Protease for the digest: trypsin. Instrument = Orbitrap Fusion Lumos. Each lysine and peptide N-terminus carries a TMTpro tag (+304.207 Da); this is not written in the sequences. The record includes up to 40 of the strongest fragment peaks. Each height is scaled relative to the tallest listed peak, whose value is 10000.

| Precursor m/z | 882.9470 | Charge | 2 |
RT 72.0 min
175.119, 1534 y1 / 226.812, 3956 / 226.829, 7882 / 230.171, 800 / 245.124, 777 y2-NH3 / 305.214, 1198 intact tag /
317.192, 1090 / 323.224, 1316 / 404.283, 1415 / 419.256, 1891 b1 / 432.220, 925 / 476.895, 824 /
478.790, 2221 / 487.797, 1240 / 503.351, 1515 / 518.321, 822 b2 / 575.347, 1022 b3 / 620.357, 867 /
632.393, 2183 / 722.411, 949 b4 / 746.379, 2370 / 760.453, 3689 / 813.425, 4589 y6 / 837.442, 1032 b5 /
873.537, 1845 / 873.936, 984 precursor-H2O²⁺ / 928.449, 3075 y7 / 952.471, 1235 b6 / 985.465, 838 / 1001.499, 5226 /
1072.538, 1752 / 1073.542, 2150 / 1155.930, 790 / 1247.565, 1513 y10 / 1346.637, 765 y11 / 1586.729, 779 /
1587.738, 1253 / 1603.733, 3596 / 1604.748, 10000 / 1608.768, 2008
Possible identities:
1. NVGFDDQLYFSR [high]
PTMs: only the fixed ones | Elemental formula: C74[13C]7H118N18[15N]2O24 | Precursor mass error: -0.5 ppm | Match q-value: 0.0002 | Neutral mass: 1763.879 Da | Order not shown by the fragments: Q7-S11
Probable co-eluting peptide: VVEQITLDGSNIAPSAPAAASSSR [z=3] - b2 503.35, b3 632.39, y8 746.38, b4 760.45, b5 873.54, y11 1001.50, y12 1072.54